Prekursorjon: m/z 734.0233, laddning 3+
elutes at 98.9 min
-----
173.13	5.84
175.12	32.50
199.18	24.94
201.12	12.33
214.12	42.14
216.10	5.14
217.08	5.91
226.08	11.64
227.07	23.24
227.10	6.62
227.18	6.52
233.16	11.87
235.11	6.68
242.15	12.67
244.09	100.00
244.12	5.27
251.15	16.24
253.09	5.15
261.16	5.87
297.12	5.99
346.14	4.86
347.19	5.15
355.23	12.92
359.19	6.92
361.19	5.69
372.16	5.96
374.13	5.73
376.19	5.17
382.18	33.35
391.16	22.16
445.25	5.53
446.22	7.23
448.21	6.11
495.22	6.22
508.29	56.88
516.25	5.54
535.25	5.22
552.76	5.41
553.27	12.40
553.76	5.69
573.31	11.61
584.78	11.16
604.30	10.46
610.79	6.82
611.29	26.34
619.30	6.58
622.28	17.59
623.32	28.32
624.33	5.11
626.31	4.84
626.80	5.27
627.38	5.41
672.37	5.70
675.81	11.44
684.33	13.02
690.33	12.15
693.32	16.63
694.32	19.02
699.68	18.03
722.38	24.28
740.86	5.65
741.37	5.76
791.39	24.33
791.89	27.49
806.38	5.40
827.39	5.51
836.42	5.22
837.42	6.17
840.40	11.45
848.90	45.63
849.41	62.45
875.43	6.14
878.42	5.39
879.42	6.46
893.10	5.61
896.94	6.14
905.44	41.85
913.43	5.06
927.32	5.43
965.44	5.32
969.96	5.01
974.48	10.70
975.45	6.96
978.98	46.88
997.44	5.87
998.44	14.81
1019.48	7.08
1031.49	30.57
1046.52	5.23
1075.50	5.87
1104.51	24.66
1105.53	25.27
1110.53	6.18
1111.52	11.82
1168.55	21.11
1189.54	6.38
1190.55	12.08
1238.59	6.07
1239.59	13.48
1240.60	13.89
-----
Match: DQFLDTLQAHGHDVN[Deamidated]SFVR
Posterior probability: 0.99
Theoretical neutral mass: 2199.0345 Da | Mass error: +6.2 ppm | Bonds covered: 15 of 18 | Residues whose order the peaks leave open: D1-Q2, S16-V18
Marked peaks: 244.09 = b2 | 849.41 = y15++ 13C | 508.29 = y4 | 978.98 = y17++ | 848.90 = y15++ | 905.44 = y16++ | 175.12 = y1 | 1031.49 = y9 | 623.32 = y5 | 791.89 = y14++ 13C | 611.29 = y11-H2O++ | 791.39 = y14++ | 722.38 = y6 | 227.07 = b2-NH3 | 391.16 = b3 | 1168.55 = y10 | 1240.60 = y11 13C | 1239.59 = y11 | 684.33 = y12++ | 242.15 = int. LQ | 233.16 = int. FL-CO | 226.08 = b2-H2O | 840.40 = y15-NH3++ | 675.81 = y12-NH3++ | 584.78 = y10++ | 974.48 = y8 | 235.11 = int. SF | 837.42 = y7 | 896.94 = y16-NH3++ | 217.08 = int. DT | 261.16 = int. FL | 741.37 = y13++ 13C | 374.13 = b3-NH3 | 740.86 = y13++ | 516.25 = y9++ | 376.19 = int. FLD | 253.09 = int. HD | 216.10 = a2 | 969.96 = y17-H2O++

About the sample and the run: Sample from Homo sapiens. The sample: strain: LoVo. The proteins underwent trypsin digestion. The experiment used HCD for fragmentation.